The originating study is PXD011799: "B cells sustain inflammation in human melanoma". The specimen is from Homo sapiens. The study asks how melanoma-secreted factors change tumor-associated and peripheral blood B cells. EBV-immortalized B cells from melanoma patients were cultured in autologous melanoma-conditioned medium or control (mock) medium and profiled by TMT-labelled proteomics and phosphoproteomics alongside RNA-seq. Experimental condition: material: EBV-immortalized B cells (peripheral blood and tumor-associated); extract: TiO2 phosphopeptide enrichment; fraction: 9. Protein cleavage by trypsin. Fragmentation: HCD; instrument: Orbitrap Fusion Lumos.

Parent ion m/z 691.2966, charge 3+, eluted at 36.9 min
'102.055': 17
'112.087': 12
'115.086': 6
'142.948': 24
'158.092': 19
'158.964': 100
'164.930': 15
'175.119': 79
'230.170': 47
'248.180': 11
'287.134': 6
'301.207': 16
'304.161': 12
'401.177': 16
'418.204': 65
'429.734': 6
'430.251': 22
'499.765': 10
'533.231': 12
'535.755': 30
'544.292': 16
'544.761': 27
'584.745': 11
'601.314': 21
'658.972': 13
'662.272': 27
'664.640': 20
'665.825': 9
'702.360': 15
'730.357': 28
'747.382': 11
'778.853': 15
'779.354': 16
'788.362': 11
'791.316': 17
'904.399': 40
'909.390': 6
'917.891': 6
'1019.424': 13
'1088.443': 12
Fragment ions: {"102.06": "imm. E", "112.09": "imm. R-NH3", "158.09": "y1-NH3", "175.12": "y1", "230.17": "intact tag", "287.13": "y2-NH3", "301.21": "b1", "304.16": "y2", "401.18": "y3-NH3", "418.20": "y3", "430.25": "b2", "533.23": "y4", "535.76": "b8-H3PO4 2+", "544.29": "b3", "584.75": "b8 2+", "601.31": "b4", "662.27": "y5", "702.36": "a5", "730.36": "b5", "778.85": "b12-H3PO4 2+", "779.35": "b12-H3PO4 2+ M+1", "791.32": "y6", "904.40": "y7", "1019.42": "y8", "1088.44": "y9-H3PO4"}
Interpretation: [TMT6plex]-AENGERS[Phospho]DLEEDNER
Confidence in the match: confident, 99%
PTMs: a TMT 6/10/11-plex tag on the N-terminus and phosphorylation on S7
Molecular formula: C75[13C]4H128N24[15N]O38P
Monoisotopic mass: 2070.8694 Da
Precursor error: -0.7 ppm
Bond coverage: 13 of 14
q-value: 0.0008
Precursor neutral mass: 2070.868 Da
Stretches of unproven order: R6-S7